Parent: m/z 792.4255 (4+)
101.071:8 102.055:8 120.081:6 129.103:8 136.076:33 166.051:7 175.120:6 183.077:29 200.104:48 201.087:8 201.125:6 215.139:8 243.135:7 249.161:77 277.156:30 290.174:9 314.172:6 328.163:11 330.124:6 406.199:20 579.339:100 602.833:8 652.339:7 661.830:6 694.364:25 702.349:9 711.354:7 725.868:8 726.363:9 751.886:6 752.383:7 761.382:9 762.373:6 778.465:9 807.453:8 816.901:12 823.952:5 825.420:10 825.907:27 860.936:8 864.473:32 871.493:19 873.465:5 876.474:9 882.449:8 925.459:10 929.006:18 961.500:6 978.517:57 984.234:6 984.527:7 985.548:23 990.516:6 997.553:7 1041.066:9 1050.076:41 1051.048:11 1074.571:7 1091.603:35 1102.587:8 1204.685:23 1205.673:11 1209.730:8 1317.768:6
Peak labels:
175.120,y1
579.339,y5
290.174,y5 2+
694.364,y6
807.453,y7
864.473,y8
978.517,y9
1091.603,y10
1204.685,y11
1317.768,y12
823.952,y15 2+
200.104,b2
328.163,b3
711.354,b14 2+
825.420,b16 2+
860.936,b17 2+
925.459,b18 2+
961.500,y9-NH3
1074.571,y10-NH3
183.077,b2-NH3
702.349,b14-H2O 2+
751.886,b15-H2O 2+
752.383,b15-NH3 2+
816.901,b16-NH3 2+
201.087,internal EA
201.125,internal TV
215.139,internal TL
243.135,internal EI
314.172,internal AEI
101.071,Q immonium
102.055,E immonium
Candidates: {"AQQADTLHVGDALTVEAEILLNGIDPGHIR": "99%"}
Formula: C137H224N40O46
Calculated monoisotopic mass: 3165.6418 Da
Intensity explained: 53%
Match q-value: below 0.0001
Source protein: glycogen phosphorylase (DVU_2349, Q729K1)
Order taken from the database: A1-Q2, A4-T14, P26-I29

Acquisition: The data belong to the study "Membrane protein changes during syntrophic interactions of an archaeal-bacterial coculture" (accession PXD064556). Organisms in this study: Nitratidesulfovibrio vulgaris str. Hildenborough and Methanococcus maripaludis S2. The sample: material: whole cells; medium: CCMA medium, anaerobic, 37 °C; time: stationary phase. Proteins were subjected to digestion with trypsin. Note that the data were acquired on Orbitrap Exploris 480 with HCD fragmentation.